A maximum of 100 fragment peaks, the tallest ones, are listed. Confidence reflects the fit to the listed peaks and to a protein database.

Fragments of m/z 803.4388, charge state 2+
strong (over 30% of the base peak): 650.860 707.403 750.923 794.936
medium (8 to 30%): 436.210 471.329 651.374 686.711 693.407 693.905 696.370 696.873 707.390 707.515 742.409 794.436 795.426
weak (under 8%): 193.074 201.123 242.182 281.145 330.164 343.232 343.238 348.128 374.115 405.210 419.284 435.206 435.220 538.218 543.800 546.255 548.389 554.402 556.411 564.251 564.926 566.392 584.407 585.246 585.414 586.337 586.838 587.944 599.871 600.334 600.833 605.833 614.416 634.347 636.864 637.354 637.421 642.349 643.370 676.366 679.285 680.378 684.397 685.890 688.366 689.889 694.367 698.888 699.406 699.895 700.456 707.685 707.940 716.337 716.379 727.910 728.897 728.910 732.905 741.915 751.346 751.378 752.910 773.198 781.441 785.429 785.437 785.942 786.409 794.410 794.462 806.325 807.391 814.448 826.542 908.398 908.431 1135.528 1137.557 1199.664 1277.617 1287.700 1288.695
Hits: {"TLKKLNKTDEEISS": 0.99}
Theoretical neutral mass: 1604.8621 Da
Mass error: +0.6 ppm
Intensity explained: 48%
Bond coverage: 13 of 13
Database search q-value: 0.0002
Species: Mus musculus
Neutral mass: 1604.863 Da
Residues the ladder does not order: none
Annotation:
435.206,y4+
564.251,y5+
679.285,y6+
908.431,y8+
1135.528,y10+
696.370,y12++
752.910,y13++
343.232,b3+
471.329,b4+
584.407,b5+
826.542,b7+
586.337,b10++
650.860,b11++
707.403,b12++
750.923,b13++
566.392,b5-H2O+
642.349,b11-NH3++
698.888,b12-NH3++
741.915,b13-H2O++
742.409,b13-NH3++
794.436,p-H2O++
794.936,p-NH3++
201.123,internal IS
330.164,internal EIS
586.838,b10++ isotope

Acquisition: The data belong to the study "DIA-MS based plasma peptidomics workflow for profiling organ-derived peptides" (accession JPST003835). The sample was taken from Mus musculus. Conditions of this sample: material: cerebellum; extract: endogenous peptide extract. Note that the peptides were measured with no protease digestion. Instrument | timsTOF HT.